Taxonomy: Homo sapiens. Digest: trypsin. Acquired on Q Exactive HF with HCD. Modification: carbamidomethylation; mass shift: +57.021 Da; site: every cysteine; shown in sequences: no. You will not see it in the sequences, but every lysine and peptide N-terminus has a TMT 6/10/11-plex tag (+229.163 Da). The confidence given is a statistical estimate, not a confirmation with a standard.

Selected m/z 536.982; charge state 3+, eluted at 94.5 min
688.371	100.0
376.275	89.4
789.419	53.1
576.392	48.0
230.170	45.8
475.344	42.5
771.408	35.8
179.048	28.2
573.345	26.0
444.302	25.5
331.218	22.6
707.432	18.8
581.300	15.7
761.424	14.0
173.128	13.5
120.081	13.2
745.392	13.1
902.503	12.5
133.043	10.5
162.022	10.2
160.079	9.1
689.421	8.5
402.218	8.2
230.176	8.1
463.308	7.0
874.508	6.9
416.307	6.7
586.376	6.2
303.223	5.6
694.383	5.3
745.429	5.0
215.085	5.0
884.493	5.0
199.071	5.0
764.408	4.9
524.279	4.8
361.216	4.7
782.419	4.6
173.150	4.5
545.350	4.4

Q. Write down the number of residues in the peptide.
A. The peptide has 10 residues.

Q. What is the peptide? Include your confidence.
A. TIEDTLMTVK (prob. 99%)

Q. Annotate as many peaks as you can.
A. 230.170: whole tag | 303.223: a1 | 331.218: b1 | 376.275: y1 | 416.307: a2 | 444.302: b2 | 475.344: y2 | 545.350: a3 | 573.345: b3 | 576.392: y3 | 688.371: b4 | 689.421: y4-H2O | 707.432: y4 | 761.424: a5 | 771.408: b5-H2O | 789.419: b5 | 874.508: a6 | 884.493: b6-H2O | 902.503: b6